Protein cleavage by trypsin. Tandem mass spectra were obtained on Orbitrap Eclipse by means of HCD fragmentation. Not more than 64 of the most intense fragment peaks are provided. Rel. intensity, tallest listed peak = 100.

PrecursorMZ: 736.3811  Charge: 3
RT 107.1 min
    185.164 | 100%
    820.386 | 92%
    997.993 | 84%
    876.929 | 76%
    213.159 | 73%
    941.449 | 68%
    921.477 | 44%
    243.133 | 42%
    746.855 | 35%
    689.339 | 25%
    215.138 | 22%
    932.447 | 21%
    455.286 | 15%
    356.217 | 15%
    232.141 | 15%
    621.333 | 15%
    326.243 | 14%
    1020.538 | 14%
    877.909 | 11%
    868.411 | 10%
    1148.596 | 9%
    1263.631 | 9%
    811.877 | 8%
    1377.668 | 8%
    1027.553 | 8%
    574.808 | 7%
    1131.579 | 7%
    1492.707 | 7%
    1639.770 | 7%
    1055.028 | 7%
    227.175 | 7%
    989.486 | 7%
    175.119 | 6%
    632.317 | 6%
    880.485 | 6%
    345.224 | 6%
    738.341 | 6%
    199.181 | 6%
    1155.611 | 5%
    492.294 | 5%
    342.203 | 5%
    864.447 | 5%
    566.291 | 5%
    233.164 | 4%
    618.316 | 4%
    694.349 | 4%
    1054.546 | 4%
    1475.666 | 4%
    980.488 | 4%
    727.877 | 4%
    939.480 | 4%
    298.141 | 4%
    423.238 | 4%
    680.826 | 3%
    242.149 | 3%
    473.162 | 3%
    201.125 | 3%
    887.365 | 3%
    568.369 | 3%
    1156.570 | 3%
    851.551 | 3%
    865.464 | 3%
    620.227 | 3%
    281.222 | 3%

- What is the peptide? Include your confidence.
  - VIIELFDNDQVGKDEFLGR (99%)

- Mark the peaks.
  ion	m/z
a2	185.164
y14++	820.386
y17++	997.993
y15++	876.929
b2	213.159
y16++	941.449
y8	921.477
internal-IE	243.133
y13++	746.855
y12++	689.339
internal-IE-CO	215.138
y16-H2O++	932.447
b4	455.286
internal-IIE	356.217
y2	232.141
y5	621.333
b3	326.243
y9	1020.538
y15-NH3++	868.411
y10	1148.596
y11	1263.631
y14-NH3++	811.877
y12	1377.668
y10++	574.808
y10-NH3	1131.579
y13	1492.707
y14	1639.770
internal-II	227.175
y17-NH3++	989.486
y1	175.119
y11++	632.317
y3	345.224
y13-NH3++	738.341
internal-II-CO	199.181
y4	492.294
y10-NH3++	566.291
y13-NH3	1475.666
b13-NH3++	727.877
y12-NH3++	680.826
internal-DNDQ	473.162
b5	568.369